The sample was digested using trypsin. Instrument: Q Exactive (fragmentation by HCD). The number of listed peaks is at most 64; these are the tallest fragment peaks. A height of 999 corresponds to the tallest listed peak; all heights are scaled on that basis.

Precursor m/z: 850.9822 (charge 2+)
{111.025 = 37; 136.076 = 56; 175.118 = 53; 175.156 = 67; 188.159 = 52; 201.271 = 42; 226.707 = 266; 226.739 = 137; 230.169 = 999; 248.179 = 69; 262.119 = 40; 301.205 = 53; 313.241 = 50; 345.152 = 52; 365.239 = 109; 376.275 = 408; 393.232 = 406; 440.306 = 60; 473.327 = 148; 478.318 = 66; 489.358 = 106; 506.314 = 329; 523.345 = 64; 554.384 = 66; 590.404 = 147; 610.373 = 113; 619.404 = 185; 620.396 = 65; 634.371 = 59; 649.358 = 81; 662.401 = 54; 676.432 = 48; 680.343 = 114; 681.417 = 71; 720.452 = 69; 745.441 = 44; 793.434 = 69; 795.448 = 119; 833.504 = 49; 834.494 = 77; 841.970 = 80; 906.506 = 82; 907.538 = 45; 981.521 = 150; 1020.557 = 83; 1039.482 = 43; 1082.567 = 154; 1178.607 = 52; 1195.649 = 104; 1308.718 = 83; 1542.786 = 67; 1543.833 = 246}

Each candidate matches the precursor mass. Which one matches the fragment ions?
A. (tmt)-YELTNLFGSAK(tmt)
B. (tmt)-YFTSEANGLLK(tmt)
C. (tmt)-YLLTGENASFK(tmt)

Candidate C. A count of matched b and y ions gives 3 for A, 4 for B and 16 for C.

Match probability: 0.99
Interpreted peaks:
cleaved tag	230.169
y1+	376.275
b1+	393.232
b2+	506.314
b3+	619.404
y8+	1082.567
y7+	981.521
y5+	795.448
y3+	610.373
a1+	365.239
y9+	1195.649
b7+	1020.557
y10+	1308.718
b6+	906.506
precursor-H2O++	841.970
y4+	681.417
b4+	720.452
a2+	478.318
y2+	523.345
imm. Y	136.076
b9+	1178.607